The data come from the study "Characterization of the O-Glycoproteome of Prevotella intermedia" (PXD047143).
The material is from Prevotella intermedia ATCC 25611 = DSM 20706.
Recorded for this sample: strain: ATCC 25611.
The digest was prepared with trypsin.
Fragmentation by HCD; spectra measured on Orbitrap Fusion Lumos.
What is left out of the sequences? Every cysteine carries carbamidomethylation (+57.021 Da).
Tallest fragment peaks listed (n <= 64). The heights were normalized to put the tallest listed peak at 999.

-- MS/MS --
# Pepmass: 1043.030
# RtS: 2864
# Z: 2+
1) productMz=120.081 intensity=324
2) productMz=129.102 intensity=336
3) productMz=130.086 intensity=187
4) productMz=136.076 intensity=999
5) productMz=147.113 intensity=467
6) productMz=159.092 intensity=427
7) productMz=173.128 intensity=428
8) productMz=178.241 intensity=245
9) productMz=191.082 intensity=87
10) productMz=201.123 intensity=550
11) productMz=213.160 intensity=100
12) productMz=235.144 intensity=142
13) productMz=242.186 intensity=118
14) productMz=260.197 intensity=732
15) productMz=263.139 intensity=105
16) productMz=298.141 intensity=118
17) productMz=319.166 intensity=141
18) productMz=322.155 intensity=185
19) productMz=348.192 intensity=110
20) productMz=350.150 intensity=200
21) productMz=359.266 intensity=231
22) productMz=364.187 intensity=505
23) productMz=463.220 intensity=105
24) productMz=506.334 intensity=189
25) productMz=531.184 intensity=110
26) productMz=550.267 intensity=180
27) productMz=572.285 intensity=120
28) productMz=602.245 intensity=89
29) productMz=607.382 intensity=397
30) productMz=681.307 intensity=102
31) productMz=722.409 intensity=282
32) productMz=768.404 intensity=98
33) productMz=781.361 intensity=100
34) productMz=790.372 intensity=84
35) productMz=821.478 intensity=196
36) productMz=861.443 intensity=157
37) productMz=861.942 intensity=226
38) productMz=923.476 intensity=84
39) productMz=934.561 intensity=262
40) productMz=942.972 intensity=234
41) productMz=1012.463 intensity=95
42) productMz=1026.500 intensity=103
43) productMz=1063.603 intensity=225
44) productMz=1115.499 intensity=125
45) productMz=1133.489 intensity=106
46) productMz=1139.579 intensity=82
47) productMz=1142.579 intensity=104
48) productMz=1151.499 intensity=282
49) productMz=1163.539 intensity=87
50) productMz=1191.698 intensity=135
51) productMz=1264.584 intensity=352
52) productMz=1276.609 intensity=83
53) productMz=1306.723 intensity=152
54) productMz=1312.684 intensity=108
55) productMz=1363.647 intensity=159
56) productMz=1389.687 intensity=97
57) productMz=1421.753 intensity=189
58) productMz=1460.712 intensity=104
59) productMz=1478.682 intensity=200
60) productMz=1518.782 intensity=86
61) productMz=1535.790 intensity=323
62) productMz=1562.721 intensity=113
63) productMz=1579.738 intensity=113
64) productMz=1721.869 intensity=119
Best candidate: SLYWNDDKEIVDTFVIK
Estimated probability: 99%
Alternatives: -
Intensity explained: 82%
Bonds covered: 15 of 16
Order taken from the database: S1-L2
Peak identities: immonium F at 120.081, y1-H2O at 129.102, y1-NH3 at 130.086, immonium Y at 136.076, y1 at 147.113, immonium W at 159.092, a2 at 173.128, b2 at 201.123, int. IV at 213.160, y2-H2O at 242.186, y2 at 260.197, int. YW-CO at 322.155, int. TFV at 348.192, int. YW at 350.150, y3 at 359.266, b3 at 364.187, int. VDTF at 463.220, y4 at 506.334, int. WNDD at 531.184, b4 at 550.267, y5 at 607.382, y6 at 722.409, y13 2+ at 768.404, b13-H2O 2+ at 781.361, b13 2+ at 790.372, y7 at 821.478, y14 2+ at 861.443, y14 2+ isotope at 861.942, y8 at 934.561, y15 2+ at 942.972, y9 at 1063.603, b9-H2O at 1133.489, b9 at 1151.499, y10 at 1191.698, b10 at 1264.584, y11 at 1306.723, b11 at 1363.647, y12 at 1421.753, b12 at 1478.682, y13-NH3 at 1518.782, y13 at 1535.790, b13 at 1579.738, y14 at 1721.869